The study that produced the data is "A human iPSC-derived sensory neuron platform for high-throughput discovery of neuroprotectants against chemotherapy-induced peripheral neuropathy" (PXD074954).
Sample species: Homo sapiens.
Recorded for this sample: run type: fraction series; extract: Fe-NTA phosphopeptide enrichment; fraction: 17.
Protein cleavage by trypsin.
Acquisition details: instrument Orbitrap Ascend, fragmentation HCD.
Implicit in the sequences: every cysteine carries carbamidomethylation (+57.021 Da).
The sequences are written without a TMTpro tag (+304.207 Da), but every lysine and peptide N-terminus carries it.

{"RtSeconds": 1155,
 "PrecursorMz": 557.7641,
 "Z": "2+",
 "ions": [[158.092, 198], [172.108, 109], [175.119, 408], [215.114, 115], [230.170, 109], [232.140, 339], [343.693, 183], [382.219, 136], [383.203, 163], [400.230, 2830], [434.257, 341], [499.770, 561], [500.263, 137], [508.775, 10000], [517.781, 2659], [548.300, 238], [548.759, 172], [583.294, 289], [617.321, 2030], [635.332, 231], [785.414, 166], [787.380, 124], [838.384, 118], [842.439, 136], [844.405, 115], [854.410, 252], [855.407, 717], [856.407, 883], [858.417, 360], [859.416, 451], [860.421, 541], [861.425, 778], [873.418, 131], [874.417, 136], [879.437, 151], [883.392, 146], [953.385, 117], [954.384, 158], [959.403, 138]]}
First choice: ENS[Phospho]PAGR (0.99)
PTMs: phosphorylation on S3 | Molecular formula: C36[13C]7H73N12[15N]2O18P | Error: -0.4 ppm | Cleavages seen: 5 of 6 | Protein's organism: Homo sapiens
Fragment assignments:
m/z 158.09: y1-NH3
m/z 175.12: y1
m/z 215.11: y2-NH3
m/z 232.14: y2
m/z 382.22: y4-H2O
m/z 383.20: y4-NH3
m/z 400.23: y4
m/z 434.26: b1
m/z 508.78: prec-H3PO4++
m/z 548.30: b2
m/z 548.76: prec-H2O++
m/z 583.29: y6-H3PO4
m/z 617.32: b3-H3PO4
m/z 785.41: b5-H3PO4
m/z 842.44: b6-H3PO4
m/z 883.39: b5